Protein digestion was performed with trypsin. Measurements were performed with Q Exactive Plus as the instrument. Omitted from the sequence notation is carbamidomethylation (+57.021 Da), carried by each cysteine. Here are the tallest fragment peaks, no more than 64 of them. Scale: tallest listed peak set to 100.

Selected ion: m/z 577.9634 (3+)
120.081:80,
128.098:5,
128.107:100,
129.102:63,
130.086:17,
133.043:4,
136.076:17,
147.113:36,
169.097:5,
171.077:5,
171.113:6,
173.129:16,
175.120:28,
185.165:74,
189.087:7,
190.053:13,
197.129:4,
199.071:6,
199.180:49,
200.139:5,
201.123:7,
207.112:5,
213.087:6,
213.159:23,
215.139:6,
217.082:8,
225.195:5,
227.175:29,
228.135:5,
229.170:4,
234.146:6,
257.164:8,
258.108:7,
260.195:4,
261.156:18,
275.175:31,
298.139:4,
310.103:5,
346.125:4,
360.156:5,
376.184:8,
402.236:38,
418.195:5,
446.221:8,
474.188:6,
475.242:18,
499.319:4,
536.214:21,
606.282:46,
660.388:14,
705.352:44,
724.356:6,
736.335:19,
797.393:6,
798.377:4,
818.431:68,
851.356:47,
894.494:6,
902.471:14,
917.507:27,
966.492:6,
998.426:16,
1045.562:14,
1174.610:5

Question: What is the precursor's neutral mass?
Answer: Mass (neutral) 1730.868 Da, computed as (m/z − 1.00728) × 3.

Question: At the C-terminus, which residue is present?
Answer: Residue: arginine (R).

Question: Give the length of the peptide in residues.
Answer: 14 residues.

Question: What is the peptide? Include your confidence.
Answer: VLESEEQVLVMYHR [99%]

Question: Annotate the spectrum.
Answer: 136.076 = imm. Y, 175.120 = y1, 185.165 = a2, 213.159 = b2, 346.125 = internal ESE, 475.242 = y3, 606.282 = y4, 705.352 = y5, 818.431 = y6, 917.507 = y7, 1045.562 = y8, 1174.610 = y9

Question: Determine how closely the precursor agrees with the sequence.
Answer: The deviation from the calculated m/z of 577.9627 is +1.3 ppm.

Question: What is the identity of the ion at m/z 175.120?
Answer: m/z 175.120 is identified as y1, representing the last residue (R), charge 1+.